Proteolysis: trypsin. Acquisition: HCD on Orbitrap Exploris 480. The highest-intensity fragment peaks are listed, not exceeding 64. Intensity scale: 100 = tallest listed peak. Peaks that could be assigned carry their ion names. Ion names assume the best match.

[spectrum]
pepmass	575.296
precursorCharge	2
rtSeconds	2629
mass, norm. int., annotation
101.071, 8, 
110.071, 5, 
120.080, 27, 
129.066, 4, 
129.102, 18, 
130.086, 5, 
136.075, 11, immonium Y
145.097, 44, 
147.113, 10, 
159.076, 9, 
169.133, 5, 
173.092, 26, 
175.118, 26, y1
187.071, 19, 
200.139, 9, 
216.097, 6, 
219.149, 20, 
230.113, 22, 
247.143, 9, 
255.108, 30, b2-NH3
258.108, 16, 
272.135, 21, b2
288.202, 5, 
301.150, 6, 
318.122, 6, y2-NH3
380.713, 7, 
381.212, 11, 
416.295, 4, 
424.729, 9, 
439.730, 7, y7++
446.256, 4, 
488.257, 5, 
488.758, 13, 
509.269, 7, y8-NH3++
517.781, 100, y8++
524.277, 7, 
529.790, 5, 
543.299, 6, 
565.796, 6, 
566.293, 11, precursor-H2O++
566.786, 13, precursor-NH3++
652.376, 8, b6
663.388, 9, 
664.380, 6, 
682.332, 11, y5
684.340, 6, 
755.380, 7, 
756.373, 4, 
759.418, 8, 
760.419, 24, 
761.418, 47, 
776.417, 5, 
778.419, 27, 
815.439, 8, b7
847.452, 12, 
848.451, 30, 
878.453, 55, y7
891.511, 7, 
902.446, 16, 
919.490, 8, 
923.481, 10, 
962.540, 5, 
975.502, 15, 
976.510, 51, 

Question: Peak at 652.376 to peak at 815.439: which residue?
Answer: The peaks are 163.063 apart, matching tyrosine (Y) with residue mass 163.063.

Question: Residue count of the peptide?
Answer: Residues: 9.

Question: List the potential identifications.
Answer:
1. DRPVALYC[+57.0215]R 99%

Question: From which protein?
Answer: Rhodanese-like domain-containing protein (DW712_09520, A0A414LDH7, Bacteroides intestinalis), residues 83 to 91 (not unique: other genes encoding it, 3).